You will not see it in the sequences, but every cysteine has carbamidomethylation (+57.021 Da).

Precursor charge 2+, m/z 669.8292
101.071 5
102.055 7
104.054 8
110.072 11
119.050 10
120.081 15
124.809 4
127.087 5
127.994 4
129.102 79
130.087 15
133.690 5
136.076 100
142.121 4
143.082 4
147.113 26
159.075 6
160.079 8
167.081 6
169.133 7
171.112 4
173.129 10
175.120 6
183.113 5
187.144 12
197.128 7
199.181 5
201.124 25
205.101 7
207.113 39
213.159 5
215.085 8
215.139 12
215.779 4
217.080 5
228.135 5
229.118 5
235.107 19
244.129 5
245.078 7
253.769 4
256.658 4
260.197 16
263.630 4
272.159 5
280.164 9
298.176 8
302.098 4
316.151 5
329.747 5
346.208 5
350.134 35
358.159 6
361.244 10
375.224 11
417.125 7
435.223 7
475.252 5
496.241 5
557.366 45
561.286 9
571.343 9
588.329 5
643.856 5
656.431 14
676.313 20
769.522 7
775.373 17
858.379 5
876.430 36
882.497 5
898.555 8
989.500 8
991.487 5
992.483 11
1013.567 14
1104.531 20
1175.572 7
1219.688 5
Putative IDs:
- YADITVDADDLK (confidence 99%)
Elemental formula: C58H91N13O23; Precursor mass error: +6.5 ppm; Bonds covered: 10 of 11; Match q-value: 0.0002; From protein: Shikimate kinase (aroK, B0MHW5); Location: 145-156; Species: Anaerostipes caccae; Neutral mass: 1337.644 Da; Residues whose order the peaks leave open: A8-D9
Peaks accounted for: {"imm Y": 136.076, "y1-18": 129.102, "a2": 207.113, "y8": 876.430, "b3": 350.134, "y1": 147.113, "internal TV": 201.124, "y6": 676.313, "y10": 1104.531, "b2": 235.107, "y7": 775.373, "y2": 260.197, "y1-17": 130.087, "internal IT": 215.139, "internal IT-28": 187.144, "y3": 375.224, "internal TV-28": 173.129, "y5": 561.286, "y9": 989.500, "y11": 1175.572, "internal DADD": 417.125, "internal IT-18": 197.128, "internal TVD": 316.151, "internal DI": 229.118, "internal TV-18": 183.113, "internal DAD": 302.098}

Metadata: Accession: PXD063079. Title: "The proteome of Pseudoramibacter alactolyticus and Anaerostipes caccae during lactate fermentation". Organisms in this study: Anaerostipes caccae and Pseudoramibacter alactolyticus. Experimental condition: material: cells; time: mid-exponential phase. The digest was prepared with trypsin. Fragment spectra were generated by HCD and measured on Q Exactive.